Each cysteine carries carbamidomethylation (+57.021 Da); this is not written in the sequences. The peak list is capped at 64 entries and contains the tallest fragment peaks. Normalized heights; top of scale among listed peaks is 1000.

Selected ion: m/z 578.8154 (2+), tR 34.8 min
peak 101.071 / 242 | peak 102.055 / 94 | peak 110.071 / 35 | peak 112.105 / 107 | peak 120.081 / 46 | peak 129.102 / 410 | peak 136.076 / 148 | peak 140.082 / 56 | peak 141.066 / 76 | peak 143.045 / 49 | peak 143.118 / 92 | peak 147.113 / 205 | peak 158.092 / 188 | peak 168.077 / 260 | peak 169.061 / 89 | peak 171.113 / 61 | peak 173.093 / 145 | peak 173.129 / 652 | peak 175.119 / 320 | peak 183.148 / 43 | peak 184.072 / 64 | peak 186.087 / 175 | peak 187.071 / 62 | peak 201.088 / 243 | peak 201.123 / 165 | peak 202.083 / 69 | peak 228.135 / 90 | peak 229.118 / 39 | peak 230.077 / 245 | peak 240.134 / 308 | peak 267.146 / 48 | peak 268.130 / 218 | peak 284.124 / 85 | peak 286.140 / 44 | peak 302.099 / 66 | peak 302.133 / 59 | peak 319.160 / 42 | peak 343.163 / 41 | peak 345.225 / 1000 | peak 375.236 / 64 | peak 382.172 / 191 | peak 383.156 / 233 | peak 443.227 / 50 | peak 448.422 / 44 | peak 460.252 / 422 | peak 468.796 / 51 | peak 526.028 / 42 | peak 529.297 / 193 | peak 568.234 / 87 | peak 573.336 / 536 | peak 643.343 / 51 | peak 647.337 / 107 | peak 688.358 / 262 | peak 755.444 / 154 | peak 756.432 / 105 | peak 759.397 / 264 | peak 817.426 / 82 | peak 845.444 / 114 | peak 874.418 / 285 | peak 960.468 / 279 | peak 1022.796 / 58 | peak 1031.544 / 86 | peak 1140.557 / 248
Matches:
1. AETVINPIGDK (90%)
Mods: none
Share of listed intensity explained: 16%
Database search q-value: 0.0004
From protein: Transcriptional regulator (TPE_1767, S6A498)
Position in protein: 297-307
Observed mass: 1155.616 Da
Order taken from the database: A1-E2, P7-I8, G9-D10
Explained peaks: imm E (102.055), y1-H2O (129.102), y1 (147.113), a2 (173.093), b2 (201.088), b3-H2O (284.124), b3 (302.133), y3 (319.160), y5 (529.297), y6 (643.343), y7 (756.432)

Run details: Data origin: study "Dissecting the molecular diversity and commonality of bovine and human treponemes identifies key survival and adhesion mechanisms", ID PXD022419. Recorded for this sample: organism: Treponema pedis; material: cell pellet. Cleavage enzyme: trypsin. Spectra were acquired on Q Exactive.